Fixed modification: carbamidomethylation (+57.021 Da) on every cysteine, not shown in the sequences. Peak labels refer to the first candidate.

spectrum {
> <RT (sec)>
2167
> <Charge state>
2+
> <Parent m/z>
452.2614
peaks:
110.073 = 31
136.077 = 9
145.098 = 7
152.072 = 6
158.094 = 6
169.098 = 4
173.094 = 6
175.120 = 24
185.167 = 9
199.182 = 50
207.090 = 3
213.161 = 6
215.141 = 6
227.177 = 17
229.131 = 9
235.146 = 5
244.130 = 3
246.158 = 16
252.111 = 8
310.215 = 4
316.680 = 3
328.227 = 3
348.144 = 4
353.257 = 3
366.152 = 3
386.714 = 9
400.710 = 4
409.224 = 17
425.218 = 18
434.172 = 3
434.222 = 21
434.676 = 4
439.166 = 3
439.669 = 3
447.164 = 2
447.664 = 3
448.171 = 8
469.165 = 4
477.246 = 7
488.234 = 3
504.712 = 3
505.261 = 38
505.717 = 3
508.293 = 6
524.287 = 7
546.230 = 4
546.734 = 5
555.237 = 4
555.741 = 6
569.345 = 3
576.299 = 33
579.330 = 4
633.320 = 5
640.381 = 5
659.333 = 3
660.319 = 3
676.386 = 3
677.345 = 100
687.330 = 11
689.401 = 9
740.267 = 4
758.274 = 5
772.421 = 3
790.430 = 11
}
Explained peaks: y7 677.345 | a2 199.182 | y5 505.261 | y6 576.299 | y1 175.120 | y4 434.222 | b2 227.177 | y2 246.158 | y8 790.430 | y2-NH3 229.131 | y8-H2O 2+ 386.714 | internal TA-CO 145.098 | internal TA 173.094 | y1-NH3 158.094 | internal LT 215.141 | b3-H2O 310.215 | y8-H2O 772.421 | b3 328.227 | y7-NH3 660.319 | y7-H2O 659.333 | y5-NH3 488.234 | internal TAA 244.130
Proposed peptide: LLTAAGMAR
Probability: 99%
Modified residues: none
Molecular formula: C38H70N12O11S
Intensity explained: 60%
Cleavages seen: 7 of 8
Precursor neutral mass: 902.508 Da
Residues the ladder does not order: G6-M7

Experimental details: The sample originates from Homo sapiens. Dissociation method: HCD.